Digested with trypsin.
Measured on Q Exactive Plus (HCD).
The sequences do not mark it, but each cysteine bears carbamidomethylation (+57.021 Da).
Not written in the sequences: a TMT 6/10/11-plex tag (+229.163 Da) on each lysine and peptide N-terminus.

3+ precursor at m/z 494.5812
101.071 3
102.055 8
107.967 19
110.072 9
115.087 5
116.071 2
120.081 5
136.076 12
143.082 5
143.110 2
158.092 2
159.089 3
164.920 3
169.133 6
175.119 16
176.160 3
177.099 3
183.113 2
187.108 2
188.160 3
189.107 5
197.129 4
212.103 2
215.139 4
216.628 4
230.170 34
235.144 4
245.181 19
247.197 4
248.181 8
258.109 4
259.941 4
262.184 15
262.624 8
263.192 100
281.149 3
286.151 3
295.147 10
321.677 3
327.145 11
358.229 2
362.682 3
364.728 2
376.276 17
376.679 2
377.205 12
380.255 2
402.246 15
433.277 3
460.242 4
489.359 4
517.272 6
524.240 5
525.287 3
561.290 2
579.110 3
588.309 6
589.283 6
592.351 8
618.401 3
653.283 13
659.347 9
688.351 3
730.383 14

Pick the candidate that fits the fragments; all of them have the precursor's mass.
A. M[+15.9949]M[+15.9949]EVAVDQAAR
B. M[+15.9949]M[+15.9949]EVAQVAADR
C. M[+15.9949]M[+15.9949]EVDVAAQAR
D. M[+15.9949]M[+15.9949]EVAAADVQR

Answer: D

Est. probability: 0.99
Fragment matches: 175.12 (y1), 402.25 (y3), 517.27 (y4), 588.31 (y5), 659.35 (y6), 730.38 (y7), 377.21 (b1), 524.24 (b2), 653.28 (b3), 158.09 (y1-NH3), 286.15 (y2-NH3), 460.24 (b2-CH4SO), 589.28 (b3-CH4SO), 688.35 (b4-CH4SO), 101.07 (Q immonium), 102.06 (E immonium), 230.17 (whole tag)